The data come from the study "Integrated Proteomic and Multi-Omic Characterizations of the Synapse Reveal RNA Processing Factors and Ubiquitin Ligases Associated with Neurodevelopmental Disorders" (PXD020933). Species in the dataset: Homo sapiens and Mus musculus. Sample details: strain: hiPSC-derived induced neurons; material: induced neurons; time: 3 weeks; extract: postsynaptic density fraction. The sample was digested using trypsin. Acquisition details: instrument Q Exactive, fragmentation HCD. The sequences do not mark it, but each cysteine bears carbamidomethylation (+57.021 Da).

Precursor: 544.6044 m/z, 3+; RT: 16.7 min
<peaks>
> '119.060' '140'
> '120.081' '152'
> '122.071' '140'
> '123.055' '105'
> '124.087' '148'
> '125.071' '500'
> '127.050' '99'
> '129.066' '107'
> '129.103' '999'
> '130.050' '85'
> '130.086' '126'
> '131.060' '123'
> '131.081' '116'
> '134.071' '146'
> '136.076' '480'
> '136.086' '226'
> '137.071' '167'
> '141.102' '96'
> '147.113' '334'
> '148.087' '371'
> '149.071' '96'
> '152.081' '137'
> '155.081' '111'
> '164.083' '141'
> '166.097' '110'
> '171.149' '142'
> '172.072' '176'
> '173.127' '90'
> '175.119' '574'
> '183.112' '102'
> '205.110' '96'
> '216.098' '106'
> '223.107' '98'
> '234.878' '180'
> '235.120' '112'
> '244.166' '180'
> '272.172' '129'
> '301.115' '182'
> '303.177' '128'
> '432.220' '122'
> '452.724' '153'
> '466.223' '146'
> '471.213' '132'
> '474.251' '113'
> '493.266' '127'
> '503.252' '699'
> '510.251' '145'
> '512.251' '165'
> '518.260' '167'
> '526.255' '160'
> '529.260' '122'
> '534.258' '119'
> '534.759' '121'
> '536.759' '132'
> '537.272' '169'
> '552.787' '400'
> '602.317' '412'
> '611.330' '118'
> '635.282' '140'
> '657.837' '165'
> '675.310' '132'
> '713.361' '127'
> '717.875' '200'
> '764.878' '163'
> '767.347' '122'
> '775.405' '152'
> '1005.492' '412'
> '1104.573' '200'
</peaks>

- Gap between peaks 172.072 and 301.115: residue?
  The peaks are 129.043 apart, matching glutamate (E) with residue mass 129.043.

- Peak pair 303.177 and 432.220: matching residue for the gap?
  The step is 129.043; glutamate (E) has residue mass 129.043 and matches it.

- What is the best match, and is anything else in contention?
  NGEQVVTESQKEQR
Posterior probability: 0.99

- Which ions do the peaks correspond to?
  172.072: b(2), 175.119: y(1), 301.115: b(3), 303.177: y(2), 432.220: y(3), 452.724: y(7)^2, 503.252: y(8)^2, 552.787: y(9)^2, 602.317: y(10)^2, 657.837: y(11)-NH3^2, 775.405: y(6), 1005.492: y(8), 1104.573: y(9)

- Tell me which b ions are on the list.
  b2 and b3.

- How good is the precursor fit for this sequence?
  theoretical_mz=544.6043; error=+0.2 ppm.

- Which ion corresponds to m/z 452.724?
  At m/z 452.724 the ion is y(7)^2, which denotes the last 7 residues (ESQKEQR), charge 2+.